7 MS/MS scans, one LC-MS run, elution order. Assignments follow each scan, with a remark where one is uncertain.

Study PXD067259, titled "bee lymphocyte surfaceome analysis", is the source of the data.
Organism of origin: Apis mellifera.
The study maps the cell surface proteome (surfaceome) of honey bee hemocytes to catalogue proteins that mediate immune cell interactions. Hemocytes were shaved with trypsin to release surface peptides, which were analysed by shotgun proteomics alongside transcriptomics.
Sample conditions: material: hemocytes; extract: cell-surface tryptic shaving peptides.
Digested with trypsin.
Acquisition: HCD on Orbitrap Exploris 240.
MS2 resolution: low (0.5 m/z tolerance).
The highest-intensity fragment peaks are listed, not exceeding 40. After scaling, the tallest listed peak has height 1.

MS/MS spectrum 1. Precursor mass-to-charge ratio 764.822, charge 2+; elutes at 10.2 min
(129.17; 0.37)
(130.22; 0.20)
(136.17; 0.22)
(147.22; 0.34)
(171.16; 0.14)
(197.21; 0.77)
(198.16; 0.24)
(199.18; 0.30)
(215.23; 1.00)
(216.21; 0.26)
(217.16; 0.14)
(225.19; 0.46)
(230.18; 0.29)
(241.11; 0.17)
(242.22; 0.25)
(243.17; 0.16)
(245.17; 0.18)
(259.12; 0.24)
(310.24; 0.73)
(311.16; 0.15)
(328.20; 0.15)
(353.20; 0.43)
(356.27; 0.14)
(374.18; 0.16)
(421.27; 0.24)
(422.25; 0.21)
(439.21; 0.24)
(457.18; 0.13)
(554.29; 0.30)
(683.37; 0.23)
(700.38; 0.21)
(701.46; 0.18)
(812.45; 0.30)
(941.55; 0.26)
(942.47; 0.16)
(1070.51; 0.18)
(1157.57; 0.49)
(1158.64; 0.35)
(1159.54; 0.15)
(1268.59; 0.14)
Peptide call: ELQSEEEEDEYK picked at isotope +1
Confidence in the match: very strong
Other contenders: nothing close
Modifications: none | Calculated mass: 1526.6260 Da
Fragment matches:
215.23 a2
310.24 y2
1157.57 y9
225.19 b2-H2O
353.20 b3-H2O
129.17 y1-H2O
1158.64 y9 isotope
147.22 y1
812.45 y6
554.29 y4
941.55 y7
421.27 y3-H2O
439.21 y3
683.37 y5
136.17 imm Y
1070.51 y8
243.17 b2
942.47 y7 isotope
1268.59 y10-NH3

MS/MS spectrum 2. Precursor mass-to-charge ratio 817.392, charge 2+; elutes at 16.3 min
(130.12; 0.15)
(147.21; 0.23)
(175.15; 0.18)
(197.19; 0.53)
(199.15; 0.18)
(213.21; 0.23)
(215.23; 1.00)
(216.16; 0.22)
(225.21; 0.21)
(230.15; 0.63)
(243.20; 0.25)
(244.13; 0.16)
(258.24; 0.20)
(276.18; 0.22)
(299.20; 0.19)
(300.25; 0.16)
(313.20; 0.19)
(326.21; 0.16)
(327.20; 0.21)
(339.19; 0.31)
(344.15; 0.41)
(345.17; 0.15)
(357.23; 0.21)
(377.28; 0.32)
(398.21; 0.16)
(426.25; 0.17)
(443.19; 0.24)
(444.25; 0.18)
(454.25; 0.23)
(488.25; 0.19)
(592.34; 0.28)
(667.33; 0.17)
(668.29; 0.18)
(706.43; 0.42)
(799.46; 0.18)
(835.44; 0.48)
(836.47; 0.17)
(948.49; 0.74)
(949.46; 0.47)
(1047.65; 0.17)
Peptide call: EINDNVLENSQTEK picked at isotope +1
Confidence in the match: very strong
Other contenders: nothing close
Modifications: none | Calculated mass: 1631.7639 Da
Fragment matches:
215.23 a2
948.49 y8
835.44 y7
949.46 y8 isotope
706.43 y6
377.28 y3
339.19 b3-H2O
592.34 y5
243.20 b2
147.21 y1
454.25 b4-H2O
276.18 y2
357.23 b3
225.21 b2-H2O
258.24 y2-H2O
488.25 y4-NH3
668.29 b6-NH3
667.33 b6-H2O
1047.65 y9
836.47 y7 isotope
130.12 y1-NH3

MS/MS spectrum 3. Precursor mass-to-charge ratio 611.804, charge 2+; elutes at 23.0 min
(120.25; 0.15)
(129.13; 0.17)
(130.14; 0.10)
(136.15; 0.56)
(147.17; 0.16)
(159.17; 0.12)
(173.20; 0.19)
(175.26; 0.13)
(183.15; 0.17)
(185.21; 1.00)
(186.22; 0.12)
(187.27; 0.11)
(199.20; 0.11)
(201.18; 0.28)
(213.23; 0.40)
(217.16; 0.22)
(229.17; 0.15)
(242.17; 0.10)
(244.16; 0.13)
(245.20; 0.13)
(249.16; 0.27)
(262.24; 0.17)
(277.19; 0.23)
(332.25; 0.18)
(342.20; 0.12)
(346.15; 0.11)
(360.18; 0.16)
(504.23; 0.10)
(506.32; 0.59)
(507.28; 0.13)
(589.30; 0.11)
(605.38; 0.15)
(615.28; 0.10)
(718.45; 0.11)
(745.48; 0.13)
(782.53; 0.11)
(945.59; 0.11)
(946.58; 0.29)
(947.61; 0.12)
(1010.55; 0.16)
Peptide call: IVEVEM(+15.99)PFDK
Confidence in the match: very strong
Other contenders: nothing close
Modifications: oxidation on M6 | Calculated mass: 1221.5951 Da
Fragment matches:
185.21 a2
506.32 y4
213.23 b2
129.13 y1-H2O
262.24 y2
1010.55 y8
147.17 y1
120.25 imm F
245.20 y2-NH3
507.28 y4 isotope
244.16 y2-H2O
342.20 b3
782.53 y6

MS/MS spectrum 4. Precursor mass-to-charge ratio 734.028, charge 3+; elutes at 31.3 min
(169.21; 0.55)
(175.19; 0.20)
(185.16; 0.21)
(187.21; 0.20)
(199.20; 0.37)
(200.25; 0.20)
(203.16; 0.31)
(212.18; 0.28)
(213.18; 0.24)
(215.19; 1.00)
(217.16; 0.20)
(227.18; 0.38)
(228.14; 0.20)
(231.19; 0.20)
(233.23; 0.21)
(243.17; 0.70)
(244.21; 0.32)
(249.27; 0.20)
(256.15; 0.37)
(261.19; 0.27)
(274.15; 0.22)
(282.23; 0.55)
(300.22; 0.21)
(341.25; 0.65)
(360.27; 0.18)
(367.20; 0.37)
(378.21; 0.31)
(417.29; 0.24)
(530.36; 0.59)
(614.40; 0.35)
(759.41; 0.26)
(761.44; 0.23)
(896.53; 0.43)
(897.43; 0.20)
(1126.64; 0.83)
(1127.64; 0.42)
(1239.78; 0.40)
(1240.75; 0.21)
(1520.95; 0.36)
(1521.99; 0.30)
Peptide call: IEGSEYPALITEHNDLGGQR picked at isotope +1
Confidence in the match: very strong
Other contenders: nothing close
Modifications: none | Calculated mass: 2198.0604 Da
Fragment matches:
215.19 a2
1126.64 y10
243.17 b2
530.36 y5
282.23 b3-H2O
896.53 y8
1127.64 y10 isotope
1239.78 y11
1520.95 y14
1521.99 y14 isotope
759.41 y7
417.29 y4
300.22 b3
1240.75 y11 isotope
897.43 y8 isotope
175.19 y1
360.27 y3

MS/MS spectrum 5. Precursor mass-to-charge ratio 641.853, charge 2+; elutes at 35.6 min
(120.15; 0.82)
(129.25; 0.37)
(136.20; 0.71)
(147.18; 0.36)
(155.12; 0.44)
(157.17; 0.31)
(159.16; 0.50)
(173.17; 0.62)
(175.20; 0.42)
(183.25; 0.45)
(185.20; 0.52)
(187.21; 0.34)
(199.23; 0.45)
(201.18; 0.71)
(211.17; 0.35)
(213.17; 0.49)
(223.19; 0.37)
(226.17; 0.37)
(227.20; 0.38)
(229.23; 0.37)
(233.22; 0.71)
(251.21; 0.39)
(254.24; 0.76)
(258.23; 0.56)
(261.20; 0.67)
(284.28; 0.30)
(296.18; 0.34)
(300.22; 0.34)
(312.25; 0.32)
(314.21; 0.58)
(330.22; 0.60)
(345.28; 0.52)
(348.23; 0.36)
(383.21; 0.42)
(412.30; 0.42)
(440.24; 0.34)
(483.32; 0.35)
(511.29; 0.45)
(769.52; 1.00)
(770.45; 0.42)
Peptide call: SPDTLPIVN(+0.98)GIR
Confidence in the match: weak
Other contenders: nothing close
Fragment matches:
769.52 y7
185.20 b2
345.28 y3
770.45 y7 isotope
383.21 b4-H2O
175.20 y1
300.22 b3
157.17 a2 or y1-H2O

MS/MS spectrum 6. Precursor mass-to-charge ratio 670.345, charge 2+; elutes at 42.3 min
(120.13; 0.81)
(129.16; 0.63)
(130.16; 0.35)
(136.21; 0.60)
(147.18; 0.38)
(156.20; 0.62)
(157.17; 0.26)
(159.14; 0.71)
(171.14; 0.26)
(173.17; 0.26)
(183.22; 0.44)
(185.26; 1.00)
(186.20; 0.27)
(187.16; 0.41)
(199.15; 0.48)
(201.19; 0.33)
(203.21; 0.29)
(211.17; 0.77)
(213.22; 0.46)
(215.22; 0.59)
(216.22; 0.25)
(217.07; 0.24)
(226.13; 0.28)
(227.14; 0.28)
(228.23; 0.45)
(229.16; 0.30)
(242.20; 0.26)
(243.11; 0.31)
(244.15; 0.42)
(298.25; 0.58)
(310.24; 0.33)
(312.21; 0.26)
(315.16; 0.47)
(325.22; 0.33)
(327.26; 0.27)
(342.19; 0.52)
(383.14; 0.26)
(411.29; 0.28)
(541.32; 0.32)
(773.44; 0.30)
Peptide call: VLNEAVGALMWH
Confidence in the match: weak
Other contenders: nothing close
Fragment matches:
185.26 a2
159.14 imm W
156.20 y1
342.19 y2
213.22 b2
310.24 b3-NH3
327.26 b3

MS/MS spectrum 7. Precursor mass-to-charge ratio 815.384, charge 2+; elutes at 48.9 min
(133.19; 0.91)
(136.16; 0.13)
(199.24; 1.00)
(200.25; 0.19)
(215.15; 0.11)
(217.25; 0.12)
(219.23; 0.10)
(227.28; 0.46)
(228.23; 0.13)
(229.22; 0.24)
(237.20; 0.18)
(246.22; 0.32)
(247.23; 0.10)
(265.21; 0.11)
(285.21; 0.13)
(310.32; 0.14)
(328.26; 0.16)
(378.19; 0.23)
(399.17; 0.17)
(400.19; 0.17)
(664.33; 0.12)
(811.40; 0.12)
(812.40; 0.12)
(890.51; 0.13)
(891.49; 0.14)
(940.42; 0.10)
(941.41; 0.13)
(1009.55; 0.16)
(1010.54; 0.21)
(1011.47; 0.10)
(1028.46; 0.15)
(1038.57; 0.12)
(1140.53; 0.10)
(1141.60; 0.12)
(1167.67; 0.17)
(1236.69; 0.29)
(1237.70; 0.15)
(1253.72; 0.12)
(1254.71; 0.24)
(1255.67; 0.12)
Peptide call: LITYFDHFESMLN
Confidence in the match: very strong
Other contenders: nothing close
Modifications: none | Calculated mass: 1628.7545 Da
Fragment matches:
199.24 a2
133.19 y1
227.28 b2
246.22 y2
229.22 y2-NH3
1009.55 a8
328.26 b3
310.32 b3-H2O
890.51 b7
136.16 imm Y
1253.72 b10